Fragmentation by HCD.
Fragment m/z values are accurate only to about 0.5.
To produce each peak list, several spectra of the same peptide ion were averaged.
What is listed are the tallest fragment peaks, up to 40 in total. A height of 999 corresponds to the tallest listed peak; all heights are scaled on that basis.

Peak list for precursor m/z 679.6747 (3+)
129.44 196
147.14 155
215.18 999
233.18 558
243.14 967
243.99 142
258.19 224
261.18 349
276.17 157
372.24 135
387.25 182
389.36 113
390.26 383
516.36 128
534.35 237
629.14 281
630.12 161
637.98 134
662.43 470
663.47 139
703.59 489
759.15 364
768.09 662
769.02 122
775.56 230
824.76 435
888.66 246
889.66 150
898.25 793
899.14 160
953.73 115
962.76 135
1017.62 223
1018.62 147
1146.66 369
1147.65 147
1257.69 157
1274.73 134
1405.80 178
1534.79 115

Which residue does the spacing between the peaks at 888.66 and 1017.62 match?
Delta = 128.96; match: glutamate (E) (residue mass 129.04).

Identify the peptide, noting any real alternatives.
LEFLEMQEELIKEEEK (almost certain)

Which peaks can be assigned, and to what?
147.14 [y1]; 215.18 [a2]; 243.14 [b2]; 258.19 [y2-H2O]; 276.17 [y2]; 372.24 [b3-H2O]; 387.25 [y3-H2O]; 390.26 [b3]; 516.36 [y4-H2O]; 534.35 [y4]; 629.14 [y10-H2O++]; 637.98 [y10++]; 662.43 [y5]; 663.47 [y5 iso1]; 703.59 [y11++]; 759.15 [y12-H2O++]; 768.09 [y12++]; 775.56 [y6]; 824.76 [y13++]; 888.66 [y7]; 889.66 [y7 iso1]; 898.25 [y14++]; 953.73 [y15-H2O++]; 962.76 [y15++]; 1017.62 [y8]; 1018.62 [y8 iso1]; 1146.66 [y9]; 1147.65 [y9 iso1]; 1257.69 [y10-NH3]; 1274.73 [y10]; 1405.80 [y11]; 1534.79 [y12]

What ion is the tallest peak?
What appears at m/z 215.18 is a2, namely the first 2 residues (LE), charge 1+, minus CO.

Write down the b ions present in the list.
b2 and b3.

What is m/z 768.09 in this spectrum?
Identity of m/z 768.09: y12++ - the last 12 residues (EMQEELIKEEEK), charge 2+.